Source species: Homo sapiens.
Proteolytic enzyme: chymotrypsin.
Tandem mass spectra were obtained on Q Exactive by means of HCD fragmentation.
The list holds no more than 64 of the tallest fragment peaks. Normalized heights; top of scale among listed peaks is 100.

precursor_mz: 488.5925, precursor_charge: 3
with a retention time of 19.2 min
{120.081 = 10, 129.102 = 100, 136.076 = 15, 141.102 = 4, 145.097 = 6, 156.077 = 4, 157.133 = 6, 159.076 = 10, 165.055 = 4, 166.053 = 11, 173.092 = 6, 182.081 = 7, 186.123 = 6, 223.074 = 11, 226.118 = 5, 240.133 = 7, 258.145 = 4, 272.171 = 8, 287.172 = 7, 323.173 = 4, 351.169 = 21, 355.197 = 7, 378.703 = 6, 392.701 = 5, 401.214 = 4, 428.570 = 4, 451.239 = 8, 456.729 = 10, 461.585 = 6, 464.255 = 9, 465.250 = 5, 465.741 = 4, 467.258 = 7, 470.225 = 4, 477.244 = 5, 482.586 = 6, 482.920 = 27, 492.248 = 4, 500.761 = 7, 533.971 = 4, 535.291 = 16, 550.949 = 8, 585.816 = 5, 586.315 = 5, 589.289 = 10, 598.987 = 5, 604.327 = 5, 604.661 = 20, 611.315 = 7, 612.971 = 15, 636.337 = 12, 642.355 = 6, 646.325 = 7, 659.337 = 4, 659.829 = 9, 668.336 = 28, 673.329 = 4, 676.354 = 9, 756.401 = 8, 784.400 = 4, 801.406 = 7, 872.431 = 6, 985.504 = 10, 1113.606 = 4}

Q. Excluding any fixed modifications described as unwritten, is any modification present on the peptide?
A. Yes, specifically oxidation on M13.

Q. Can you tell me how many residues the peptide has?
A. A total of 13 residues.

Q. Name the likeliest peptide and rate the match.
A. KNTRETAQAIKGM(ox) (0.99)

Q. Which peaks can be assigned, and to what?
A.
ion	m/z
y12++	668.336
precursor-NH3+++	482.920
y3	351.169
y5	535.291
y12-CH4SO++	636.337
y2	223.074
y1	166.053
b8-NH3++	456.729
y2-CH4SO	159.076
y4	464.255
y12-NH3++	659.829
y3-CH4SO	287.172
y6-NH3	646.325
b9++	500.761
y11++	611.315
precursor-CH4SO+++	467.258
precursor-H2O+++	482.586
b7-NH3++	392.701
b2-NH3	226.118
y12-H2O++	659.337
b9-NH3++	492.248
b7-NH3	784.400
b10	1113.606
b7++	401.214

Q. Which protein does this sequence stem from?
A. Large ribosomal subunit protein uL22 (RPL17, P18621), residues 27 to 39.

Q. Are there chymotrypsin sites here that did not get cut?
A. There are none.

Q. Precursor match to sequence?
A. By calculation the m/z is 488.5927, which means an error of -0.4 ppm.

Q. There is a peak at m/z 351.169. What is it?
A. m/z 351.169, ion y3, the last 3 residues (KGM), charge 1+.